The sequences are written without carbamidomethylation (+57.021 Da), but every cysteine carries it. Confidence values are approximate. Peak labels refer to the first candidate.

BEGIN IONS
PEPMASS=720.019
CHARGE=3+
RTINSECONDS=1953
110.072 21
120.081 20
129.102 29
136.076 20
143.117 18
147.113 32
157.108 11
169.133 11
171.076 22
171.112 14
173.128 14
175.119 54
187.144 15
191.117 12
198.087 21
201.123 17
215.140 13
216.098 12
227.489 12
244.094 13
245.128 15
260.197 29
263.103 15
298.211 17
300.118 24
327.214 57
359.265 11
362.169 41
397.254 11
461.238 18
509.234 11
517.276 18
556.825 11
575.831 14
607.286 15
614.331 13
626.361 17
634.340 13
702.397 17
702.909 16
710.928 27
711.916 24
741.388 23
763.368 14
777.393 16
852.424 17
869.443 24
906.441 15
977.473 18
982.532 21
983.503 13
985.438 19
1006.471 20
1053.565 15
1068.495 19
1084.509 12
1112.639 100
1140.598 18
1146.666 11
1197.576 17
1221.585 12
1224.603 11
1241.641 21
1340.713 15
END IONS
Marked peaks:
147.113: y1 +K
260.197: y2 +I
397.254: y3 +H
741.388: y6 +SEQ
869.443: y7 +Q
982.532: y8 +L
1053.565: y9 +A
1140.598: y10 +S
1241.641: y11 +T
1340.713: y12 +V
201.123: b2 +LS
1006.471: b18(2+)
129.102: y1-18
852.424: y7-17
1224.603: y11-17
173.128: a2
110.072: immonium H
Ranked matches:
- LSNENMEVTSALQSEQHIK, 99%
Mods: none | Formula: C89H148N26O34S | Explained intensity: 27% | Protein: Golgin A2 (GOLGA2, A0A3Q1LTM9) | Residues the ladder does not order: L1-S2, N3-E7, S14-Q16

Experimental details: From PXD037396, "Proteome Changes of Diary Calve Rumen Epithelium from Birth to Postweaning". The sample was taken from Bos taurus. Conditions of this sample: strain: Holstein; material: rumen epithelium. Digested with trypsin. Instrument: Q Exactive HF; fragmentation: HCD.